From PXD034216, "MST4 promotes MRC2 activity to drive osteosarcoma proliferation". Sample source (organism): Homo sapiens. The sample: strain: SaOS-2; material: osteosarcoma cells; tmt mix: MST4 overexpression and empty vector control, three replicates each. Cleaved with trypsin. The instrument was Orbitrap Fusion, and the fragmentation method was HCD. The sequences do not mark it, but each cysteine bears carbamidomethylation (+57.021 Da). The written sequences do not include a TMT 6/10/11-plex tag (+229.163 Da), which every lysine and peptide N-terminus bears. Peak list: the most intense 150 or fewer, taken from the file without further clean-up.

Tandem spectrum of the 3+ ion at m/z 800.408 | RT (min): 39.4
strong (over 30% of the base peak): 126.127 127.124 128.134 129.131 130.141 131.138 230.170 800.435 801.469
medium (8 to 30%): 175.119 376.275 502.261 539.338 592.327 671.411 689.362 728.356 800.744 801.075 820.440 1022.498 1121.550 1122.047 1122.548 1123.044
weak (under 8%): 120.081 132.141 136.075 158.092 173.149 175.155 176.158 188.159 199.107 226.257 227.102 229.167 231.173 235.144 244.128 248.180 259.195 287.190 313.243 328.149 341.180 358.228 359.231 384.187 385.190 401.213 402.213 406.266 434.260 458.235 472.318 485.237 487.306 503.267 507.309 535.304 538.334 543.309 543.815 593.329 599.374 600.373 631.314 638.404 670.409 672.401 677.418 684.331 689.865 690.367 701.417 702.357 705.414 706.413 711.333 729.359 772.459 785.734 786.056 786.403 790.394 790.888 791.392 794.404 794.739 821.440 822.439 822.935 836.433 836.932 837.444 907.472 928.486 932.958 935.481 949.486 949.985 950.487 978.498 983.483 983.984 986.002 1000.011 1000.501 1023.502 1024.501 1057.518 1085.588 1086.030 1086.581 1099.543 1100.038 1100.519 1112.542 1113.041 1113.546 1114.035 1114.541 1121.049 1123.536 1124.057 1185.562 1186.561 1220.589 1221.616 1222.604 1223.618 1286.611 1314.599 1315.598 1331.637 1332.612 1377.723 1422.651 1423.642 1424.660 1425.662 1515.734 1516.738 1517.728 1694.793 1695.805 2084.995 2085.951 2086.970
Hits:
  GFTGIDSDYEKPETPER - 99%
Modifications: only the fixed ones
Backbone bonds with an ion: 14 of 16
Protein: Bifunctional 3'-phosphoadenosine 5'-phosphosulfate synthase 2 (PAPSS2, O95340)
Position in protein: 174-190
Taxon: Homo sapiens
Neutral mass: 2398.202 Da
Order not shown by the fragments: P12-E13, P15-E16
Peak identities: 120.08 -> F immonium, 126.13 -> tag reporter, 127.12 -> tag reporter, 128.13 -> tag reporter, 129.13 -> tag reporter, 130.14 -> tag reporter, 131.14 -> tag reporter, 132.14 -> tag reporter M+1, 136.08 -> Y immonium, 158.09 -> y1-NH3, 175.12 -> y1, 199.11 -> internal-TP, 227.10 -> internal-PE, 230.17 -> intact tag, 231.17 -> intact tag M+1, 259.20 -> a1, 287.19 -> b1, 328.15 -> internal-PET, 384.19 -> y3-NH3, 385.19 -> y3-NH3 M+1, 401.21 -> y3, 402.21 -> y3 M+1, 406.27 -> a2, 434.26 -> b2, 485.24 -> y4-NH3, 487.31 -> internal-EK, 502.26 -> y4, 503.27 -> y4 M+1, 507.31 -> a3, 535.30 -> b3, 543.31 -> y7 2+, 543.82 -> y7 2+ M+1, 592.33 -> b4, 593.33 -> b4 M+1, 677.42 -> a5, 689.36 -> y9 2+, 689.87 -> y9 2+ M+1, 690.37 -> y9 2+ M+2, 705.41 -> b5, 706.41 -> b5 M+1, 711.33 -> y6-NH3, 728.36 -> y6, 729.36 -> y6 M+1, 790.39 -> y11 2+, 790.89 -> y11 2+ M+1, 791.39 -> y11 2+ M+2, 794.40 -> parent-H2O 3+, 794.74 -> parent-H2O 3+ M+1, 820.44 -> b6, 821.44 -> b6 M+1, 822.44 -> b6 M+2, 836.43 -> b11 2+, 836.93 -> b11 2+ M+1, 907.47 -> b7, 932.96 -> y14 2+, 949.49 -> b13 2+, 949.99 -> b13 2+ M+1, 950.49 -> b13 2+ M+2, 983.48 -> y15 2+, 983.98 -> y15 2+ M+1, 1000.01 -> b14 2+, 1022.50 -> b8, 1023.50 -> b8 M+1, 1024.50 -> b8 M+2, 1113.04 -> b16 2+, 1113.55 -> b16 2+ M+1, 1185.56 -> b9, 1186.56 -> b9 M+1, 1286.61 -> a10, 1314.60 -> b10, 1315.60 -> b10 M+1, 1377.72 -> y9, 1694.79 -> y12, 1695.81 -> y12 M+1